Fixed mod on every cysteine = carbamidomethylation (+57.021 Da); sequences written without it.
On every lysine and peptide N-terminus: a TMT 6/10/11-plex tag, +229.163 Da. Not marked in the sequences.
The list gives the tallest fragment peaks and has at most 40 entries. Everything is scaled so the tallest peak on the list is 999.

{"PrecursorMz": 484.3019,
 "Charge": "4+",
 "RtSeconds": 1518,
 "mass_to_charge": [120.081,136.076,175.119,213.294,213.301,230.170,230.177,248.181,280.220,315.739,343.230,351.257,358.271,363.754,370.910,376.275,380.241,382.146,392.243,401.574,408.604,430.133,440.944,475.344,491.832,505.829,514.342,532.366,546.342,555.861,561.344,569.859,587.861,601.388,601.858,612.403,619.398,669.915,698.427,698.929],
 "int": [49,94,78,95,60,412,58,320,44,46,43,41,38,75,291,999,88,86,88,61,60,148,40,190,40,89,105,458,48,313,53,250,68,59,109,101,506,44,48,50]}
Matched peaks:
376.275,y1+ +K
475.344,y2+ +V
532.366,y3+ +G
619.398,y4+ +S
601.858,b6++
401.574,b6+++
601.388,y4-H2O+
363.754,b2-NH3++
230.170,intact tag
Sequence: KRPM(ox)SQISGVK (99%)
Mods: oxidation on M4
Elemental formula: C76[13C]12H155N20[15N]3O22S
Theoretical neutral mass: 1933.1751 Da
Intensity explained: 49%
Backbone bonds with an ion: 5 of 10
From protein: 3',5'-cyclic-AMP phosphodiesterase 4D (Pde4d, Q01063)
Protein positions: 297-307
Neutral mass: 1933.178 Da

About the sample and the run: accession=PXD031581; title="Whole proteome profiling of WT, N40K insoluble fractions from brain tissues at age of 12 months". In terms of species, the sample is from Mus musculus. Sample details: run type: fraction series; material: hippocampus; time: 12 months of age; extract: RIPA-insoluble fraction (8 M urea, 2% SDS); tmt mix: wild type and N40K transgenic; fraction: 33. enzyme=trypsin. Fragmentation was carried out by HCD, with Q Exactive HF as the instrument.